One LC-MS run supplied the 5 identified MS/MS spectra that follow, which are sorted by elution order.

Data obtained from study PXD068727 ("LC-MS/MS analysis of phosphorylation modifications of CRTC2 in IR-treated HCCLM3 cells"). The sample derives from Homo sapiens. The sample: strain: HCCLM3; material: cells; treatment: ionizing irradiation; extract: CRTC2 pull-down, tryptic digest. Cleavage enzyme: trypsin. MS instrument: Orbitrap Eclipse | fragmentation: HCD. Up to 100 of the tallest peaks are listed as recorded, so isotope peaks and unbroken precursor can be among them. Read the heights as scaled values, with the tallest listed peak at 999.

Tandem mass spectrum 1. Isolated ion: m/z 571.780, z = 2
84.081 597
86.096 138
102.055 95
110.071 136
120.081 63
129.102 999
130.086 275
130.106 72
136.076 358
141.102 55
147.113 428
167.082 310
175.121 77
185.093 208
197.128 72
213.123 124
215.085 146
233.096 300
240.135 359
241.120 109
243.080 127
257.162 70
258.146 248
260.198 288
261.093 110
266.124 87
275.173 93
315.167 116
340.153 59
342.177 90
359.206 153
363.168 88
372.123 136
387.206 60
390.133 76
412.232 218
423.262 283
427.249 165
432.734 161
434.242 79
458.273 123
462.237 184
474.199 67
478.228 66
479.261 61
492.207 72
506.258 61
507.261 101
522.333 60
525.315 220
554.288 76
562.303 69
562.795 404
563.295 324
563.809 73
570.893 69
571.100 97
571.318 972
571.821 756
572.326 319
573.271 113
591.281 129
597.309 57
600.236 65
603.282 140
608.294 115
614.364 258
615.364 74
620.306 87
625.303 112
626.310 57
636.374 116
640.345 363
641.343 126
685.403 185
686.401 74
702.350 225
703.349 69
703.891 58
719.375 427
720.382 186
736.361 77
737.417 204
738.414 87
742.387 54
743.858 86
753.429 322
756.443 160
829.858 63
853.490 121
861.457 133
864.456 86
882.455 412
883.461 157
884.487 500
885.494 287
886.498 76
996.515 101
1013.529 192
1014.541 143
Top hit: EMELDLHQK, 0.99
Modified residues: none; Chemical formula: C48H79N13O17S; Matched intensity: 31%; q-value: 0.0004
Matched peaks: 147.113: y1 | 275.173: y2 | 412.232: y3 | 525.315: y4 | 640.345: y5 | 753.429: y6 | 507.261: y8++ | 261.093: b2 | 390.133: b3 | 129.102: y1-H2O | 130.086: y1-NH3 | 257.162: y2-H2O | 258.146: y2-NH3 | 864.456: y7-H2O | 432.734: y7-H2O++ | 243.080: b2-H2O | 372.123: b3-H2O | 600.236: b5-H2O | 102.055: a1 | 233.096: a2 | 479.261: internal-LDLH | 84.081: imm K-NH3 | 86.096: imm L/I | 110.071: imm H | 130.106: y1-H2O M+1 | 641.343: y5 M+1
Probable second peptide in the scan: KTTTLSGTAPAAGVVPSR, charge 3, m/z 571.99; its peaks: 175.121: y1 | 359.206: y3 | 458.273: y4 | 614.364: y6 | 685.403: y7 | 756.443: y8 | 853.490: y9

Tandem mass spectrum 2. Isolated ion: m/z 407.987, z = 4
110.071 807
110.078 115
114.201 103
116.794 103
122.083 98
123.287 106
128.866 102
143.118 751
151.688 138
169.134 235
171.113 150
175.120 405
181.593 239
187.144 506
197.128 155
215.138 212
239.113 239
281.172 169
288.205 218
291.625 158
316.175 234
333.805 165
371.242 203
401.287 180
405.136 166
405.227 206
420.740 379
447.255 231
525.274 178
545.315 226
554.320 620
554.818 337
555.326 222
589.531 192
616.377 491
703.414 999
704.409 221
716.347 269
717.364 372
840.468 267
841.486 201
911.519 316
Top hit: GLLTHPVAHSGASILR, 0.99
Modified residues: none; Chemical formula: C72H121N23O20; Matched intensity: 68%; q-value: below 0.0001
Matched peaks: 175.120: y1 | 288.205: y2 | 401.287: y3 | 616.377: y6 | 703.414: y7 | 840.468: y8 | 420.740: y8++ | 911.519: y9 | 554.320: y11++ | 171.113: b2 | 447.255: y9-H2O++ | 545.315: y11-H2O++ | 143.118: a2 | 169.134: internal-PV-CO | 187.144: internal-LT-CO | 197.128: internal-PV | 215.138: internal-LT | 239.113: internal-TH | 405.227: internal-HPVA | 110.071: imm H | 554.818: y11++ M+1

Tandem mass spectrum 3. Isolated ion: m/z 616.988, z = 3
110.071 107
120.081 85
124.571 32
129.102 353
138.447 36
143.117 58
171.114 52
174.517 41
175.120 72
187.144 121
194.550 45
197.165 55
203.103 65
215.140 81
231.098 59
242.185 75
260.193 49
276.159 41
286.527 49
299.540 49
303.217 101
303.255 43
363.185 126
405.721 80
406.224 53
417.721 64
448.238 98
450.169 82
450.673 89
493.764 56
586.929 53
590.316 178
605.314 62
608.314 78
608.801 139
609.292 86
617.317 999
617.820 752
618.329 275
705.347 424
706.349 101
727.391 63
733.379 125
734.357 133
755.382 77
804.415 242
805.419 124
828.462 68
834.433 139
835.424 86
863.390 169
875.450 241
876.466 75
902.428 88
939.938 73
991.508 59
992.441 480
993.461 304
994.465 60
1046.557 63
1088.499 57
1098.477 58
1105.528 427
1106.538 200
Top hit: KHETTASFLTDSLDKR, 0.90
Modified residues: none; Chemical formula: C79H129N23O28; Matched intensity: 10%; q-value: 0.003
Matched peaks: 175.120: y1 | 303.217: y2 | 733.379: y6 | 834.433: y7 | 417.721: y7++ | 755.382: b7 | 902.428: b8 | 110.071: imm H | 120.081: imm F
Probable second peptide in the scan: KLEEELEGMR, charge 2, m/z 617.31; its peaks: 242.185: b2 | 363.185: y3 | 605.314: y5 | 734.357: y6 | 992.441: y8 | 1105.528: y9

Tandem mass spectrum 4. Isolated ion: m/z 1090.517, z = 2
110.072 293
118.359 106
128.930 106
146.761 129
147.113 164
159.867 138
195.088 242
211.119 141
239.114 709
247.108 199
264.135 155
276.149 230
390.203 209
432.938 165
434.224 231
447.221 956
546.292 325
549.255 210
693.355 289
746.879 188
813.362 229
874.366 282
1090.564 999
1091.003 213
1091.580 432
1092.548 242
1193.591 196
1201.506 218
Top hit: HTVNYGSDLTGGGDLFVGNEK, 0.90
Modified residues: none; Chemical formula: C94H142N26O34; Matched intensity: 50%; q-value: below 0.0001
Matched peaks: 147.113: y1 | 390.203: y3 | 447.221: y4 | 546.292: y5 | 693.355: y6 | 1092.548: y11 | 1193.591: y12 | 239.114: b2 | 874.366: b8 | 434.224: b4-H2O | 211.119: a2 | 110.072: imm H

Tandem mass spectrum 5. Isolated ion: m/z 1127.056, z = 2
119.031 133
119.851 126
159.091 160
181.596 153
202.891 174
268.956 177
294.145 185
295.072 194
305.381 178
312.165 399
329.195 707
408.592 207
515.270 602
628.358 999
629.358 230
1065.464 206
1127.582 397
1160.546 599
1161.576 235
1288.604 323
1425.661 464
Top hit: ETVGQSLLHQTQMGDIWPGR, 0.90
Modified residues: none; Chemical formula: C97H153N29O31S; Matched intensity: 65%; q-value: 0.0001
Matched peaks: 329.195: y3 | 515.270: y4 | 628.358: y5 | 1160.546: y10 | 1288.604: y11 | 1425.661: y12 | 312.165: y3-NH3 | 159.091: imm W | 629.358: y5 M+1